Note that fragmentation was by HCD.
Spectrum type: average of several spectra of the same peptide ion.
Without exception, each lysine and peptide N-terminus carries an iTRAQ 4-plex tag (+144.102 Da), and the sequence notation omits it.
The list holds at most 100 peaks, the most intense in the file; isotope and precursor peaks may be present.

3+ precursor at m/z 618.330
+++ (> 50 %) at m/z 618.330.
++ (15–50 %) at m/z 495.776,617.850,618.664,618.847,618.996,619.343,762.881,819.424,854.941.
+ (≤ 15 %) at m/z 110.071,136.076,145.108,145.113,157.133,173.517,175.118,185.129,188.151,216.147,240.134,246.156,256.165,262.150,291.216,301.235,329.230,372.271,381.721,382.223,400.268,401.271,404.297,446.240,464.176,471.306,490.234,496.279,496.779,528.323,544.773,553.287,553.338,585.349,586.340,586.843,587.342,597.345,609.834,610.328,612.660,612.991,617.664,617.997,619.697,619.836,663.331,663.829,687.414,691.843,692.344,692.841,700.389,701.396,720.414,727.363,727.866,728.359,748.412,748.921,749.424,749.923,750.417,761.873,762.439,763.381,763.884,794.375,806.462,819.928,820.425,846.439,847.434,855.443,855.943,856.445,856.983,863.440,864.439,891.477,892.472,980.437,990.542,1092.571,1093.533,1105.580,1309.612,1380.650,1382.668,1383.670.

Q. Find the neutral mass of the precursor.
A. It comes to 1851.968 Da, via (m/z − 1.00728) × 3.

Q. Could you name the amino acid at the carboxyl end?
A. R, arginine.

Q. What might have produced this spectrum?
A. ALAAGGYDVEKNNSR (confidence 99%)

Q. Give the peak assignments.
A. 618.330: p+++; 618.664: p+++ isotope; 618.996: p+++ 2nd isotope; 495.776: y7++; 762.881: y13++; 819.424: y14++; 727.363: y12++; 400.268: b3; 496.279: y7++ isotope; 216.147: b1; 727.866: y12++ isotope; 691.843: y11++; 819.928: y14++ isotope; 763.381: y13++ isotope; 145.108: cleaved tag; 820.425: y14++ 2nd isotope; 471.306: b4; 329.230: b2; 763.884: y13++ 2nd isotope; 136.076: Y immonium; 496.779: y7++ 2nd isotope; 863.440: b8; 381.721: y5++; 585.349: b6; 188.151: a1; 891.477: y6; 692.344: y11++ isotope; 175.118: y1; 185.129: internal-LA; 728.359: y12++ 2nd isotope; 762.439: y5; 612.660: p-NH3+++; 1105.580: y8; 553.287: y8++; 157.133: internal-LA-CO; 663.331: y10++; 446.240: y6++; 1382.668: y11; 864.439: b8 isotope; 528.323: b5; 401.271: b3 isotope; 990.542: y7; 490.234: y4; 692.841: y11++ 2nd isotope; 262.150: y2; 372.271: a3; 301.235: a2; 256.165: internal-LAA; 612.991: p-NH3+++ isotope; 1383.670: y11 isotope; 382.223: y5++ isotope; 663.829: y10++ isotope; 544.773: y8-NH3++; 720.414: a7; 748.412: b7; 892.472: y6 isotope